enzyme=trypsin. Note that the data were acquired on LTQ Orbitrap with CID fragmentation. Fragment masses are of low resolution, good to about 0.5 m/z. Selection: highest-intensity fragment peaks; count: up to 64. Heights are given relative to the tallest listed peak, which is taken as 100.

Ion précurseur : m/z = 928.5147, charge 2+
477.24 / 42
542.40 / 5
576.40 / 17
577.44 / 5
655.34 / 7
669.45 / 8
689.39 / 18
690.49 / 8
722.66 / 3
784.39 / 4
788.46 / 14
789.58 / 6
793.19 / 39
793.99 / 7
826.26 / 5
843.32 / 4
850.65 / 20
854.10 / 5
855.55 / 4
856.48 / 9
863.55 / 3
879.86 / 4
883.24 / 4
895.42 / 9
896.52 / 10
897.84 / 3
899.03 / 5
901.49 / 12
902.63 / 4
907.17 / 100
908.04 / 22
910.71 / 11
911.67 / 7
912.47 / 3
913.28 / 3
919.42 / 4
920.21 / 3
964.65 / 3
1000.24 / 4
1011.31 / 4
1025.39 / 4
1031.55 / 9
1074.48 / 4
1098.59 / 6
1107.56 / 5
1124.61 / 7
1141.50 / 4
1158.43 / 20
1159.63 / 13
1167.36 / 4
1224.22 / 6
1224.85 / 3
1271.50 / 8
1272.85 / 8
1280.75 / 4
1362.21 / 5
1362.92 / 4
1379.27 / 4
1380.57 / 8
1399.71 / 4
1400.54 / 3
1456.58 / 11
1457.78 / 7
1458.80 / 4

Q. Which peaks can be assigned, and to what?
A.
y(5)	477.24
y(6)	576.40
y(6) 13C	577.44
y(7)	689.39
y(7) 13C	690.49
y(8)	788.46
y(8) 13C	789.58
y(15)++	793.19
y(16)++	850.65
y(9)	901.49
y(9) 13C	902.63
y(11)-NH3	1141.50
y(11)	1158.43
y(12)	1271.50
b(11)	1280.75
y(13)	1399.71
y(13) 13C	1400.54
y(14)	1456.58

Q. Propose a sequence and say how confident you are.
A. (carb)-LDKGQIQEIVLVGGSTR, probability 85%

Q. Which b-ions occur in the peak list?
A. b11.

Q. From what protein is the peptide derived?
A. Heat shock-related 70 kDa protein 2 (Hspa2, P17156), residues 329 to 345; the same sequence is also encoded elsewhere (other genes: 1).